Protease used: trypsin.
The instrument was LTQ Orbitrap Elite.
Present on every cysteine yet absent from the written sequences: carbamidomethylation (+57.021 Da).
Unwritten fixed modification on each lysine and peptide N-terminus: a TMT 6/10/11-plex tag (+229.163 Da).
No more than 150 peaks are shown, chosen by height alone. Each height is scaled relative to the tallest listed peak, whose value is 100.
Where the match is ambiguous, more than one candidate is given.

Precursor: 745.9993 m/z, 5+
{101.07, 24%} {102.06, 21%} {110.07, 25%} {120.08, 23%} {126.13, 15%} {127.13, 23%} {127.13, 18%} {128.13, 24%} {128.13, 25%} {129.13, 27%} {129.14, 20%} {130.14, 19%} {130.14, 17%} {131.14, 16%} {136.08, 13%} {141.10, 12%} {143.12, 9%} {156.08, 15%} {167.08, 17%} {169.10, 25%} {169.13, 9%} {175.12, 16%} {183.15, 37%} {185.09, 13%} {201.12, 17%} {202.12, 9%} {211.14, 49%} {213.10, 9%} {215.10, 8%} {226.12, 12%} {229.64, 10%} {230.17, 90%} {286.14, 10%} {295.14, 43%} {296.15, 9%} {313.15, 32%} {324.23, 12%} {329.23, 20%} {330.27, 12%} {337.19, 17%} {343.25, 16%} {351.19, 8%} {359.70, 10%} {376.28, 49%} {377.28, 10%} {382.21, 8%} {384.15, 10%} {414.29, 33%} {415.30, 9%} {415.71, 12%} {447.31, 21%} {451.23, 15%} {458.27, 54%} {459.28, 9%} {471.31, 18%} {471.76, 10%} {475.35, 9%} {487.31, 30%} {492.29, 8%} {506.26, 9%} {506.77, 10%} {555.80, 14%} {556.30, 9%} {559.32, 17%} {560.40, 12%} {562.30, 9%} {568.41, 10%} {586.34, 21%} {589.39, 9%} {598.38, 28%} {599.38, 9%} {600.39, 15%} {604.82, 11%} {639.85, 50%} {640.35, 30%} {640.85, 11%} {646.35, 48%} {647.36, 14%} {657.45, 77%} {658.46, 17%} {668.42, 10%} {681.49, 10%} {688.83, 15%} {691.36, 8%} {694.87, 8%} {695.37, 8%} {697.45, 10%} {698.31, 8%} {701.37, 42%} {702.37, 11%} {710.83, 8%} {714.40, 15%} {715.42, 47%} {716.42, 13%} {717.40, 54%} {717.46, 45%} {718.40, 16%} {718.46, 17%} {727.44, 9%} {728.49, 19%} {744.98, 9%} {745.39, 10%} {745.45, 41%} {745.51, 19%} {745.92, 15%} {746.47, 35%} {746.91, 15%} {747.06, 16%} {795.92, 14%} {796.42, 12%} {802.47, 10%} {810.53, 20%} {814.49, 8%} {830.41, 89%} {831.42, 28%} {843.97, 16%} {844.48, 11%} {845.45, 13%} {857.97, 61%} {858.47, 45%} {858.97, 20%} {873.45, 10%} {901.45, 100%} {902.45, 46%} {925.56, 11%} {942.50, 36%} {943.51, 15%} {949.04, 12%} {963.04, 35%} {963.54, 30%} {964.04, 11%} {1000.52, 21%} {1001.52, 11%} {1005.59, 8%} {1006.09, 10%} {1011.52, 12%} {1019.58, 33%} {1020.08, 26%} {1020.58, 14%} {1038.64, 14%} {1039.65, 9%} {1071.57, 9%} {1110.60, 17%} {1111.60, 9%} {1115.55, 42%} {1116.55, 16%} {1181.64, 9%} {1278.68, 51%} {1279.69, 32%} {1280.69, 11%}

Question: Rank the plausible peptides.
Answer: LQDDEAVDIEKPLLPSQPAVS(+79.97)PQASTPVSR
How sure: 99%

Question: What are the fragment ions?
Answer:
ion	m/z
b6	901.45
cleaved tag	230.17
b5	830.41
b11^2	857.97
y7	717.40
y4	458.27
y13-98	1278.68
y13-98^2	639.85
int PL	211.14
y6	646.35
int DIEK	715.42
b6 iso1	902.45
b11^2 iso1	858.47
int PSQ-18	295.14
b8	1115.55
b4	701.37
int PL-28	183.15
y9	942.50
b13^2	963.04
b14^2	1019.58
int PSQ	313.15
y13-98 iso1	1279.69
int EK	487.31
b13^2 iso1	963.54
y13-98^2 iso1	640.35
b5 iso1	831.42
reporter	129.13
b14^2 iso1	1020.08
int PA	169.10
reporter	128.13
imm(Q)	101.07
reporter	128.13
reporter	127.13
imm(E)	102.06
b3	586.34
b7	1000.52
reporter	129.14
b11^2 iso2	858.97
reporter	130.14
reporter	127.13
b2	471.31
y5	559.32
reporter	130.14
int PS-18	167.08
y11-98	1110.60
reporter	131.14
b1	343.25
y1	175.12
y7 iso1	718.40
b8 iso1	1116.55
reporter	126.13
int IEK	600.39
y13^2	688.83
y9 iso1	943.51
y11-98^2	555.80
y6 iso1	647.36
y16-98^2	795.92
b14^2 iso2	1020.58
int DIEK iso1	716.42
y8	845.45
int PS	185.09
int QP	226.12
y16-98^2 iso1	796.42
int PLL	324.23
int PA-28	141.10
y10-98	1011.52
y13-98^2 iso2	640.85
b4 iso1	702.37
b13^2 iso2	964.04
y13-98 iso2	1280.69
b7 iso1	1001.52
int KPLL	681.49
a6	873.45
y9^2	471.76
y4^2	229.64
int AVD	286.14
y10-98^2 iso1	506.77
int KPL	568.41
y11-98^2 iso1	556.30
y4 iso1	459.28
y12-98	1181.64
y11-98 iso1	1111.60
int PSQ-18 iso1	296.15
y10-98^2	506.26
int VD	215.10

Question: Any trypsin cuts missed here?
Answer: Missed cleavages: none.